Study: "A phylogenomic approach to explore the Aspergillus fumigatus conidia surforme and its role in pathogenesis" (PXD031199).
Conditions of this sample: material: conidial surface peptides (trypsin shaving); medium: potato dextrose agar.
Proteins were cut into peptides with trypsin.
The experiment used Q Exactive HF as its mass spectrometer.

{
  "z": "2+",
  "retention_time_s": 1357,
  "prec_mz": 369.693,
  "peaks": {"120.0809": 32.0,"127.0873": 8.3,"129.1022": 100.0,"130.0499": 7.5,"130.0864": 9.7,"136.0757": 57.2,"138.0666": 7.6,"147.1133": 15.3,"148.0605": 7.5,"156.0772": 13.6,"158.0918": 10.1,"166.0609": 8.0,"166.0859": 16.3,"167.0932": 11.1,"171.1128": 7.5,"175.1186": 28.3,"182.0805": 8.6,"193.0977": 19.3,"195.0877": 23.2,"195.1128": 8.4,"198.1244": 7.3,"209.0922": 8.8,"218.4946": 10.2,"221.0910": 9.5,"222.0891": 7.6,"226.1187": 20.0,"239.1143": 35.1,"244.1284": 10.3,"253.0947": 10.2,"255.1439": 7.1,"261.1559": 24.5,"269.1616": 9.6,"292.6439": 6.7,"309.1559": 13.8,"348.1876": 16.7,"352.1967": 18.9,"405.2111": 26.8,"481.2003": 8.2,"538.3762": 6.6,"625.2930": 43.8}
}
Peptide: IGYGSNK [0.99]
PTMs: none
Elemental formula: C32H51N9O11
Monoisotopic mass: 737.3708 Da
Intensity explained: 44%
Bond coverage: 6 of 6
Labelled peaks:
y(1)-H2O: 129.1022
y(1)-NH3: 130.0864
Y immonium: 136.0757
y(1): 147.1133
b(2): 171.1128
y(2)-NH3: 244.1284
y(2): 261.1559
y(3): 348.1876
y(4): 405.2111
y(6): 625.2930